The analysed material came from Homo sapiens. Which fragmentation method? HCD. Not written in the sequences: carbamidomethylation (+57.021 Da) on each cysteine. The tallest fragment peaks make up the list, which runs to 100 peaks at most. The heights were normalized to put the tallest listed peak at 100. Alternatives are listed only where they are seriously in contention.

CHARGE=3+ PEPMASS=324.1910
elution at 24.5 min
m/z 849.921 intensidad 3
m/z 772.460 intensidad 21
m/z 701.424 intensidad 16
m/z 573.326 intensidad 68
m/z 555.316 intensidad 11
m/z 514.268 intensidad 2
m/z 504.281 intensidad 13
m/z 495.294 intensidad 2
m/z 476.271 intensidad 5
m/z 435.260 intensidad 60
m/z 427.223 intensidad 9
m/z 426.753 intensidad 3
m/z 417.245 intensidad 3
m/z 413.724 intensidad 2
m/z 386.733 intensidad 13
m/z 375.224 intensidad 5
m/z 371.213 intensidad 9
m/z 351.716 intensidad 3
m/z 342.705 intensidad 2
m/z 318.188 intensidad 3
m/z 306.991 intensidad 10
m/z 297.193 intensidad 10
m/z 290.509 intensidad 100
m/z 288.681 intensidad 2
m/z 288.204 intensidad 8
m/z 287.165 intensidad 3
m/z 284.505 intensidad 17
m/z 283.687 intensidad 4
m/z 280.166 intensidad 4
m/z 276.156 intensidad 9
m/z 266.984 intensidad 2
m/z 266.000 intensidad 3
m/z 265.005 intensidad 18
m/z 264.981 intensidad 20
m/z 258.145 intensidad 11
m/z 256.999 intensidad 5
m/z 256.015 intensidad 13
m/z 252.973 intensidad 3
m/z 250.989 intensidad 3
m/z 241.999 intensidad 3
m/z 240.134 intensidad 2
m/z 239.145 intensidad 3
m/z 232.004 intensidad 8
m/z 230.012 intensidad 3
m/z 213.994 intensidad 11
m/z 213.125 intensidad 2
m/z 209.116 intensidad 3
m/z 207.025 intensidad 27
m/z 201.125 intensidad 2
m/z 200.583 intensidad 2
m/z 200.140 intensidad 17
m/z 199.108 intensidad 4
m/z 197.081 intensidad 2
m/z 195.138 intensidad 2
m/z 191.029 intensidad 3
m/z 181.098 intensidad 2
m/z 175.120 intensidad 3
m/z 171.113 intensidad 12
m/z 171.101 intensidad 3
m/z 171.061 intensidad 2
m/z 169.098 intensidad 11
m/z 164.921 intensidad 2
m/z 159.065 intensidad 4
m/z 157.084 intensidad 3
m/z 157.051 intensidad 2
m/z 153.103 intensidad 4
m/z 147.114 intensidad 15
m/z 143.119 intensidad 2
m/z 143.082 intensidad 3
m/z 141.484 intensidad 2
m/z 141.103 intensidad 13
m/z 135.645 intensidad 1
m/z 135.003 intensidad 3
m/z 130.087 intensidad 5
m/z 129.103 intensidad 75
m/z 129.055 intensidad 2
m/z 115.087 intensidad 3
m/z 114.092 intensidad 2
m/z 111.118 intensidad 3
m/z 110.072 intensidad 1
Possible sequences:
1. TPAKPTVEK - near certain
PTMs: none
Monoisotopic mass: 969.5495 Da
Precursor mass error: +1.7 ppm
Explained intensity: 60%
Backbone bonds with an ion: 8 of 8
Protein: m7GpppN-mRNA hydrolase (DCP2, Q8IU60)
Position in protein: 259-267
Observed mass: 969.551 Da
Peaks accounted for:
- 129.103: y1-H2O
- 130.087: y1-NH3
- 147.114: y1
- 171.113: a2
- 181.098: b2-H2O
- 199.108: b2
- 239.145: b5-H2O²⁺
- 258.145: y2-H2O
- 276.156: y2
- 287.165: y5²⁺
- 290.509: y8³⁺
- 297.193: int. PAK
- 318.188: precursor-H2O³⁺
- 342.705: y6-NH3²⁺
- 375.224: y3
- 386.733: y7²⁺
- 427.223: int. PTVE
- 435.260: y8²⁺
- 476.271: y4
- 495.294: b5
- 555.316: y5-H2O
- 573.326: y5
- 701.424: y6
- 772.460: y7